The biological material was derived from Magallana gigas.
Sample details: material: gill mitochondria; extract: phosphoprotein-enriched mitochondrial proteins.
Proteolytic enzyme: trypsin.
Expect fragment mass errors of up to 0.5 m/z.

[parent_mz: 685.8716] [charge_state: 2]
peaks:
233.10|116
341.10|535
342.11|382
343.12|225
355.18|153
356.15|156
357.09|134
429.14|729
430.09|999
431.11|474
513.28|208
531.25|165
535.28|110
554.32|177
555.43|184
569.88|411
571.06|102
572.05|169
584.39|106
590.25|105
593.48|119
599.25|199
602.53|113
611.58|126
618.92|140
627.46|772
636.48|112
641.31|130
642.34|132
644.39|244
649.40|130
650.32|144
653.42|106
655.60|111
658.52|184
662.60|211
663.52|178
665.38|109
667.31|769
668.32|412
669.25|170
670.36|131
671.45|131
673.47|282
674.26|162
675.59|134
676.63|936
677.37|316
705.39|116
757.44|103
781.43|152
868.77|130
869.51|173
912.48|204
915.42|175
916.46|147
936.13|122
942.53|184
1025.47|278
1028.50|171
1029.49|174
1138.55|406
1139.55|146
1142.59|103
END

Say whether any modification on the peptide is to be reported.
No modifications to list.

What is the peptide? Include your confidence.
AIEDPRVMLLDV
ID confidence: 0.99

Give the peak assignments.
233.10 [y2], 429.14 [b4], 569.88 [b10^2], 590.25 [y5], 627.46 [b11^2], 650.32 [y11^2], 665.38 [b6-NH3], 676.63 [prec-H2O^2], 781.43 [b7], 912.48 [b8], 942.53 [y8], 1025.47 [b9], 1138.55 [b10], 1139.55 [b10+i]

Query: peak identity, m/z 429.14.
The m/z 429.14 peak is b4, meaning the first 4 residues (AIED), charge 1+.

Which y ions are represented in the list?
y2, y5, y8 and y11.

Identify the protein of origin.
Dihydrolipoyllysine-residue succinyltransferase component of 2-oxoglutarate dehydrogenase complex, mitochondrial (A0A8W8I7C5), residues 481 to 492 (not unique: other genes encoding it, 5).

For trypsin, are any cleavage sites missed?
1 missed, following R6.